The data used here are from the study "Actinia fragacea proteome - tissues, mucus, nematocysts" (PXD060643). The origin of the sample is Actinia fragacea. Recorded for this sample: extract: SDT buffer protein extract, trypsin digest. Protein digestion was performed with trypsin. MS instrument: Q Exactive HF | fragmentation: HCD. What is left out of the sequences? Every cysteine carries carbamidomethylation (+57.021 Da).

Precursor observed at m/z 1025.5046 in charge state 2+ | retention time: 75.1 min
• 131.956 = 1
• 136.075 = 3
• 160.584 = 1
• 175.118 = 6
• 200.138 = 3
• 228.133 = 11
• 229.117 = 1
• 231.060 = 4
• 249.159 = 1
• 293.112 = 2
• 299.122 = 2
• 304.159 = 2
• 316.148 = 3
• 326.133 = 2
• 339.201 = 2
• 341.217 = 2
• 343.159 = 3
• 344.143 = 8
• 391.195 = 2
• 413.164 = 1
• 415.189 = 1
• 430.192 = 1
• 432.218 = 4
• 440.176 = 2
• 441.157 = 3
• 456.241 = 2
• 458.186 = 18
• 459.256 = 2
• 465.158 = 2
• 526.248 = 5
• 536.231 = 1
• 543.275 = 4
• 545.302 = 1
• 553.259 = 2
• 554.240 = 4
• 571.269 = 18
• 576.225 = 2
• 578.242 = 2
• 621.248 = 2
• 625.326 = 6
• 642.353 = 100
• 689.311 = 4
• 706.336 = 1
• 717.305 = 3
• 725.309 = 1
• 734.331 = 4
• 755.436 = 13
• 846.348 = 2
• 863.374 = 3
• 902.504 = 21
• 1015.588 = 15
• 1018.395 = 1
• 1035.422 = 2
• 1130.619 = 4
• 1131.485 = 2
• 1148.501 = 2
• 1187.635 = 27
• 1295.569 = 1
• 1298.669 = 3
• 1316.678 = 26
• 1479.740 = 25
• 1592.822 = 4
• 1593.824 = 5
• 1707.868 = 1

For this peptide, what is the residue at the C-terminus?
Arginine (R).

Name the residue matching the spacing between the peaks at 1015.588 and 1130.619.
It works out to 115.031, which fits aspartate (D) (residue mass 115.027).

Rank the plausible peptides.
DDLNLYEGDIFIPIQER [0.99]

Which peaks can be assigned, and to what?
{"136.075": "immonium Y", "175.118": "y1", "200.138": "internal LN-28", "228.133": "internal LN", "229.117": "internal DL", "231.060": "b2", "293.112": "internal YE", "304.159": "y2", "316.148": "a3", "326.133": "b3-18", "339.201": "internal PIQ", "341.217": "internal LNL", "343.159": "internal DLN", "344.143": "b3", "391.195": "internal NLY", "415.189": "y3-17", "430.192": "a4", "432.218": "y3", "440.176": "b4-18", "441.157": "b4-17", "456.241": "internal DLNL", "458.186": "b4", "465.158": "internal YEGD", "543.275": "a5", "545.302": "y4", "553.259": "b5-18", "554.240": "b5-17", "571.269": "b5", "625.326": "y5-17", "642.353": "y5", "706.336": "a6", "717.305": "b6-17", "734.331": "b6", "755.436": "y6", "846.348": "b7-17", "863.374": "b7", "902.504": "y7", "1015.588": "y8", "1018.395": "b9-17", "1035.422": "b9", "1130.619": "y9", "1131.485": "b10-17", "1148.501": "b10", "1187.635": "y10", "1295.569": "b11", "1298.669": "y11-18", "1316.678": "y11", "1479.740": "y12", "1592.822": "y13", "1593.824": "y13+i"}

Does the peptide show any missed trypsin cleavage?
No site was missed.

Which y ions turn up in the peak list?
y1, y2, y3, y4, y5, y6, y7, y8, y9, y10, y11, y12 and y13.

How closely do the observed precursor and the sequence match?
Theory gives m/z 1025.5100; the error is then -5.3 ppm.